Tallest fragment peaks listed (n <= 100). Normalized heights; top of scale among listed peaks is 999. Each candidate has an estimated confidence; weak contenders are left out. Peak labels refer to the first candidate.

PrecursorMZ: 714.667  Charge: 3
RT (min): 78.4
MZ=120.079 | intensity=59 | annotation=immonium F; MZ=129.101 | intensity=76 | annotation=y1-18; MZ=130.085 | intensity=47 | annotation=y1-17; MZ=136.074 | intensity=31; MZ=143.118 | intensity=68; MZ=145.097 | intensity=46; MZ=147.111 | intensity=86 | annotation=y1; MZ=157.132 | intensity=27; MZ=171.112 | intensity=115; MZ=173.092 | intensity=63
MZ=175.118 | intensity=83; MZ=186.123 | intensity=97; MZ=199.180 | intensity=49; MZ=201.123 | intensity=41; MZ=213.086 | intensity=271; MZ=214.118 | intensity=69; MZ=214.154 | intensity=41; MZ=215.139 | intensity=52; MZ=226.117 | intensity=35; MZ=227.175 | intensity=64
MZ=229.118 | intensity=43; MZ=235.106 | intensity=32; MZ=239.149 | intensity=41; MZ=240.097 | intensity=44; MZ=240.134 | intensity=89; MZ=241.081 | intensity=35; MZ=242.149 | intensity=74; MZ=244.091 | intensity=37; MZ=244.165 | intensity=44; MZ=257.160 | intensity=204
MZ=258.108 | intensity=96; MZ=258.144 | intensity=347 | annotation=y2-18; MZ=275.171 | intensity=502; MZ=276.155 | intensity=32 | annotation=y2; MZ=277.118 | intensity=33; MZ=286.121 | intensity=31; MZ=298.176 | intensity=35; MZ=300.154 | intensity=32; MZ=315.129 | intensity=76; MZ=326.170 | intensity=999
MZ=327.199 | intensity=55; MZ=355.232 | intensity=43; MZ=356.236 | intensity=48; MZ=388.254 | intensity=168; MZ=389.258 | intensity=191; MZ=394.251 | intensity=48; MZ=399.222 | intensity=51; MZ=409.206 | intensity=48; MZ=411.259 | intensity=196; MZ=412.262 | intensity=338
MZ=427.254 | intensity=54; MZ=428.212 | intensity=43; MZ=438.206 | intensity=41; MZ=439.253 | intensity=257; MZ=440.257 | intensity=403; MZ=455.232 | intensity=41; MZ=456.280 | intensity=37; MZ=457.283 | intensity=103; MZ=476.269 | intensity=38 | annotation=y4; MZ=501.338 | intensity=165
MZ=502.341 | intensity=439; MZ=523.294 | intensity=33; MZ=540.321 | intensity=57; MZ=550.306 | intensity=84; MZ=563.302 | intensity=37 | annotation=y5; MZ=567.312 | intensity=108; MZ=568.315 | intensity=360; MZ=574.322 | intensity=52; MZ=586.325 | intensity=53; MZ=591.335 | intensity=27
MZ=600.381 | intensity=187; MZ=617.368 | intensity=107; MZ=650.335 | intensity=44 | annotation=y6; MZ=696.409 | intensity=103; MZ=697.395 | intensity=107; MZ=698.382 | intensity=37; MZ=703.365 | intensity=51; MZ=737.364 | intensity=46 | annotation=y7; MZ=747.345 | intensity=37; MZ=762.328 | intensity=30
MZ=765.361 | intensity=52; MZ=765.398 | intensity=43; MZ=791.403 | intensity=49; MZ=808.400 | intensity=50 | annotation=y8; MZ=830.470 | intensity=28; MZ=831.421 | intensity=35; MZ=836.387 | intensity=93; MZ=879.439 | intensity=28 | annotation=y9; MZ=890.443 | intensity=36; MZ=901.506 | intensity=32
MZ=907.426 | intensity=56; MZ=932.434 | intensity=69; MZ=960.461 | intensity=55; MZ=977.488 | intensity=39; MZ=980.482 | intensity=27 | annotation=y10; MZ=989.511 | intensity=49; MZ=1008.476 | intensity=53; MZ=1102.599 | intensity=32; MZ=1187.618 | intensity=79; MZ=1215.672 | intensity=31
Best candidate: (+42.01)-VALDFENEMATAASSSSLEK
Confidence: strong
Explained intensity: 10%
Bond coverage: 9 of 19
Residues the ladder does not order: V1-A10, S17-L18

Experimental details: Organism: Homo sapiens. Sample conditions: clinical group: histologically normal; time: adult; material: CD8+ T cells; extract: basic reversed-phase peptide fractionation; method: basic reversed-phase fractionation, LTQ Orbitrap Elite; fraction: 09. Fragmentation type: HCD.